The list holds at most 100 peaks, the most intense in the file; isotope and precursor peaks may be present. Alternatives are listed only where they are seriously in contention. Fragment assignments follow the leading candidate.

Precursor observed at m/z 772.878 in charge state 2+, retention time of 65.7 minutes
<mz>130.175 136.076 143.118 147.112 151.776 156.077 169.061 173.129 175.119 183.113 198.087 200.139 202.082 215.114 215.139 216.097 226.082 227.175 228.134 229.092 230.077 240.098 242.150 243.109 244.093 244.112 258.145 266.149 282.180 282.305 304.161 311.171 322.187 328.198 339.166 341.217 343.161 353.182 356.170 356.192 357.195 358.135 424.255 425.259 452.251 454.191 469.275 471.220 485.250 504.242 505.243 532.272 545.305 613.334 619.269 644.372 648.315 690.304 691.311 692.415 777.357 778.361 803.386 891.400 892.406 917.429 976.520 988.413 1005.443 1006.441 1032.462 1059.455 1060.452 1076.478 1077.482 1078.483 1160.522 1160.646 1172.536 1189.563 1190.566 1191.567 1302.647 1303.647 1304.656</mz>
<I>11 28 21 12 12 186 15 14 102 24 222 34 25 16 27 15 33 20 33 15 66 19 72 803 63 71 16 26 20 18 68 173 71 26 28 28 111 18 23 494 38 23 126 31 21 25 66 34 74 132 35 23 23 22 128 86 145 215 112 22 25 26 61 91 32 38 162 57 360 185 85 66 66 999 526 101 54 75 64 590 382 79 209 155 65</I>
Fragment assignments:
136.076	immonium Y
175.119	y1
200.139	internal NL-CO
215.114	a2
216.097	internal NE-CO
226.082	b2-NH3
227.175	internal LL
228.134	internal NL
229.092	internal NN
243.109	b2
244.093	internal NE
244.112	b2 M+1
322.187	y2
328.198	a3
339.166	b3-NH3
341.217	internal NLL
356.192	b3
357.195	b3 M+1
358.135	internal NNE
452.251	b4-NH3
469.275	b4
485.250	y3
648.315	y4
777.357	y5
891.400	y6
892.406	y6 M+1
988.413	y7-NH3
1005.443	y7
1006.441	y7 M+1
1059.455	y8-NH3
1060.452	y8-NH3 M+1
1076.478	y8
1077.482	y8 M+1
1078.483	y8 M+2
1172.536	y9-NH3
1189.563	y9
1190.566	y9 M+1
1191.567	y9 M+2
1302.647	y10
1303.647	y10 M+1
1304.656	y10 M+2
Call: (cam)-ANLLANNEYYFR - weak
Measured neutral mass: 1543.741 Da

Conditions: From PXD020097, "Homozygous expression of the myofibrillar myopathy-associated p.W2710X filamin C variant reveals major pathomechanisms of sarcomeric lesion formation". The sample was prepared from Mus musculus. Protein digestion was performed with trypsin. MS instrument: Q Exactive.